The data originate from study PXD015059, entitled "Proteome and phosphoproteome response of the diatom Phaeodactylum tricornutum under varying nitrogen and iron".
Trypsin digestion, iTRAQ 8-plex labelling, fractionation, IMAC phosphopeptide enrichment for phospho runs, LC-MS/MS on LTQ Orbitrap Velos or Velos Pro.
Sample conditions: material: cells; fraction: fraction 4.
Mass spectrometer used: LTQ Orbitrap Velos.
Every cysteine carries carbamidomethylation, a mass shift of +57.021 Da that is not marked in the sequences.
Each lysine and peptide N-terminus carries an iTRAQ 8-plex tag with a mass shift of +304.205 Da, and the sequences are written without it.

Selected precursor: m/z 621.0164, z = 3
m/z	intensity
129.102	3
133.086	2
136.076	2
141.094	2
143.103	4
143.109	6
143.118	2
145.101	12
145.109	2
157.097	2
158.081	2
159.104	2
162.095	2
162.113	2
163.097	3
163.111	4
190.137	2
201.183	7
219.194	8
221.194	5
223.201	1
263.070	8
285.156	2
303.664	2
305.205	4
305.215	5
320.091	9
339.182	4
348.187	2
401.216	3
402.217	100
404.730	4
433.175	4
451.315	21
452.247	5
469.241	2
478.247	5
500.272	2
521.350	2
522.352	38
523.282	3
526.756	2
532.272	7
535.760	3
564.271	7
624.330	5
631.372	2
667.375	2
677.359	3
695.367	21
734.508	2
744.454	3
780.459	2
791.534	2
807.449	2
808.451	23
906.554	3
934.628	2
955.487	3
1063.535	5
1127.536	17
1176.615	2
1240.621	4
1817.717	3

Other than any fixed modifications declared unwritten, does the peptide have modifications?
Yes, namely oxidation on M1 and oxidation on M6.

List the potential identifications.
M(+15.99)ATAIM(+15.99)DGLVAK (99%)

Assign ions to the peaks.
305.215 = cleaved tag; 320.091 = int M(+15.99)DG; 433.175 = int IM(+15.99)DG; 451.315 = y1; 452.247 = b1; 522.352 = y2; 523.282 = b2; 624.330 = b3; 631.372 = b4-CH4SO; 667.375 = a4; 677.359 = b4-H2O; 695.367 = b4; 734.508 = y4; 744.454 = b5-CH4SO; 780.459 = a5; 791.534 = y5; 808.451 = b5; 906.554 = y6; 955.487 = b6; 1063.535 = b8-CH4SO; 1127.536 = b8; 1176.615 = b9-CH4SO; 1240.621 = b9

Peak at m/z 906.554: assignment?
For m/z 906.554, the assignment is y6: the last 6 residues (DGLVAK), charge 1+.

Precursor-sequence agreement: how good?
Against the calculated m/z of 621.0176, the error is -2.0 ppm.

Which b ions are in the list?
b1, b2, b3, b4, b5, b6, b8 and b9.